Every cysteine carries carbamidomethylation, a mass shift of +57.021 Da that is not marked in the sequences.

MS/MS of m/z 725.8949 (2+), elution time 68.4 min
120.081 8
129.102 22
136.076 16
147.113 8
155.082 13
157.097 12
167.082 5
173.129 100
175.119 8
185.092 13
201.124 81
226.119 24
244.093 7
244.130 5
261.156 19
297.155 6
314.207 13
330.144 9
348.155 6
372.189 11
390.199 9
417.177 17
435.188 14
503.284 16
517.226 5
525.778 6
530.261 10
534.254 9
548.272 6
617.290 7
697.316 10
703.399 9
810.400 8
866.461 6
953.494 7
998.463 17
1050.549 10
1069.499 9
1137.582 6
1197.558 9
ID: SLISPSYSIIENK (99%)
Modifications: none | Calculated monoisotopic mass: 1449.7715 Da | Mass error: +2.6 ppm | Matched intensity: 72% | Backbone bonds with an ion: 10 of 12 | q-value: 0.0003 | Source protein: DUF1007 domain-containing protein (TDE_0115, Q73RH3) | Position in protein: 166-178 | Species: Treponema denticola
Fragment assignments:
120.081 8 ?
129.102 22 y1-H2O
136.076 16 imm. Y
147.113 8 y1
155.082 13 ?
157.097 12 internal SP-CO
167.082 5 internal SP-H2O
173.129 100 a2
175.119 8 ?
185.092 13 internal SP
201.124 81 b2
226.119 24 ?
244.093 7 internal EN
244.130 5 y2-NH3
261.156 19 y2
297.155 6 ?
314.207 13 b3
330.144 9 internal PSY-H2O
348.155 6 internal PSY
372.189 11 y3-H2O
390.199 9 y3
417.177 17 ?
435.188 14 internal SPSY
503.284 16 y4
517.226 5 ?
525.778 6 y9^2
530.261 10 ?
534.254 9 ?
548.272 6 internal PSYSI
617.290 7 ?
697.316 10 ?
703.399 9 y6
810.400 8 ?
866.461 6 y7
953.494 7 y8
998.463 17 ?
1050.549 10 y9
1069.499 9 ?
1137.582 6 y10
1197.558 9 ?

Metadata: Sample from Treponema denticola ATCC 35405. Sample details: strain: ATCC 35405. For digestion, trypsin was used. Instrument = Q Exactive; fragmentation = HCD.